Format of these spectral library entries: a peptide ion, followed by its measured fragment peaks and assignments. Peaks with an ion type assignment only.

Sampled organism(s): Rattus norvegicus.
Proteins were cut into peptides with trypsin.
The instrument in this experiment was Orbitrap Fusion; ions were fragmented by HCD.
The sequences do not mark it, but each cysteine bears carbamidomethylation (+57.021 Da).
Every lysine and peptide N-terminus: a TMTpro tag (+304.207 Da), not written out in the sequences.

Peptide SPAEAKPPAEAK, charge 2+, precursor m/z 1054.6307
BEGIN PEAKS
- 305.2144 [242] cleaved tag
- 364.2513 [88] a1
- 392.2465 [329] b1
- 451.3199 [168] y1
- 522.3568 [120] y2
- 560.3359 [90] b3
- 596.8621 [44] b6++
- 651.3992 [76] y3
- 674.9257 [51] y7++
- 689.3790 [118] b4
- 722.4369 [50] y4
- 732.4208 [52] a5
- 760.4165 [144] b5
- 801.4786 [173] y5-H2O
- 819.4893 [165] y5
- 859.0103 [109] y11++
- 898.5309 [80] y6-H2O
- 916.5417 [999] y6
- 1164.7217 [80] a6
- 1192.7179 [331] b6
- 1348.8397 [40] y7
- 1717.0156 [41] y11
END PEAKS
Est. probability: 99%

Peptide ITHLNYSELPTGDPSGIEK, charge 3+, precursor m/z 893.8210
BEGIN PEAKS
- 305.2144 [241] cleaved tag
- 328.7061 [469] b3++
- 371.1561 [384] internal-PTGD
- 385.2483 [266] b4++
- 390.3037 [94] a1
- 418.2985 [277] b1
- 442.2696 [999] b5++
- 451.3199 [551] y1
- 467.7801 [180] y6++
- 519.3459 [250] b2
- 523.8013 [358] b6++
- 558.3120 [327] b7-H2O++
- 562.3517 [86] y2-H2O
- 567.3171 [160] b7++
- 580.3624 [460] y2
- 622.8329 [278] b8-H2O++
- 628.4103 [88] a3
- 631.8384 [306] b8++
- 656.4050 [340] b3
- 693.4466 [84] y3
- 750.4680 [203] y4
- 769.4890 [204] b4
- 837.4996 [112] y5
- 883.5314 [139] b5
- 934.5526 [650] y6
- 1262.6699 [87] b8
- 1304.7014 [133] y10
END PEAKS
Est. probability: 99%